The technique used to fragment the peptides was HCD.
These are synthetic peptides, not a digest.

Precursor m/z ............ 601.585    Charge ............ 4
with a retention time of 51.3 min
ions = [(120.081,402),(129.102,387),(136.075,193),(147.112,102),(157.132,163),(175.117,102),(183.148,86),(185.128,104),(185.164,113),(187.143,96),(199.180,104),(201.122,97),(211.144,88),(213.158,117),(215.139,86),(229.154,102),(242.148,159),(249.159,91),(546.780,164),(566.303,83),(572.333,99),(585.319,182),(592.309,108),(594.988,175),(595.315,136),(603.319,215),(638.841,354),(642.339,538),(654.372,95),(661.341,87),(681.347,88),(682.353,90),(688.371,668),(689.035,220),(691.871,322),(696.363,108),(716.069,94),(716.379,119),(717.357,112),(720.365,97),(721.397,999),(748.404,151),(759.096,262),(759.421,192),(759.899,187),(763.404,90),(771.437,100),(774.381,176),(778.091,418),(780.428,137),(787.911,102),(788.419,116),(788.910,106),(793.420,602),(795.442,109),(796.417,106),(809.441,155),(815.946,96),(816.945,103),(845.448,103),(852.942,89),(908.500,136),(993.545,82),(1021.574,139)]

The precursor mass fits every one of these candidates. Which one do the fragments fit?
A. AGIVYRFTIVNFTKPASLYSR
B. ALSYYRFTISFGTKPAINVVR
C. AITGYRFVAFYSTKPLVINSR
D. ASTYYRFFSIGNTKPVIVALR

Answer: A (AGIVYRFTIVNFTKPASLYSR).

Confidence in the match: firm
Labelled peaks:
- y18+++, 721.40
- y17+++, 688.37
- y7, 793.42
- y11++, 642.34
- y20+++, 778.09
- immonium F, 120.08
- y12++, 691.87
- y19+++, 759.10
- immonium Y, 136.08
- y10++, 585.32
- b3, 242.15
- y13++, 748.40
- b9, 1021.57
- b8, 908.50
- internal IV, 213.16
- internal IV-CO, 185.16
- y6, 696.36
- y1, 175.12
- internal SL, 201.12
- internal TI-CO, 187.14
- internal TI, 215.14
- internal VYRF, 566.30